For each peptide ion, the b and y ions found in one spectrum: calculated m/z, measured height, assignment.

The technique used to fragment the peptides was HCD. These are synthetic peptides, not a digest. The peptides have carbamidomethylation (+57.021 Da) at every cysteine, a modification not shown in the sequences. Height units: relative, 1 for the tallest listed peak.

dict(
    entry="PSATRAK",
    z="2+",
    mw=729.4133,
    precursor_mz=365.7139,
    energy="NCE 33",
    mz_array=[147.113,185.092,218.150,374.251,475.299,546.336,633.368],
    intensity_array=[0.05,0.06,0.05,0.02,0.07,0.27,1.00],
    ann=["y1","b2","y2","y3","y4","y5","y6"]
)

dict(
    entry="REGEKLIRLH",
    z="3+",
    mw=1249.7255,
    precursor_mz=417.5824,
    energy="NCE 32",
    mz_array=[156.077,269.161,269.677,286.151,300.659,326.219,343.172,357.201,390.266,413.743,425.262,472.215,491.793,538.346,547.819,548.335,600.310,651.430,713.394,779.525,826.478],
    intensity_array=[0.53,0.07,0.05,0.07,0.02,0.18,0.13,0.22,0.05,0.03,0.28,0.65,0.32,1.00,0.02,0.13,0.62,0.63,0.06,0.05,0.01],
    ann=["y1","y2","y4(2+)","b2","b5(2+)","y5(2+)","b3","b6(2+)","y6(2+)","b7(2+)","y3","b4","b8(2+)","y4","y9(2+)","b9(2+)","b5","y5","b6","y6","b7"]
)

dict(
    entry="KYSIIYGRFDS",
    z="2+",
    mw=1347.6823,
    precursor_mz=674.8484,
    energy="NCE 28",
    mz_array=[292.166,379.198,491.279,492.282,524.246,564.814,581.268,605.366,622.327,744.331,768.429,857.415,970.499,1057.531,1220.595],
    intensity_array=[0.28,0.08,0.03,0.13,0.02,0.03,0.23,0.09,0.24,0.58,0.05,0.62,0.24,1.00,0.42],
    ann=["b2","b3","b8(2+)","b4","y4","b9(2+)","y5","b5","b10(2+)","y6","b6","y7","y8","y9","y10"]
)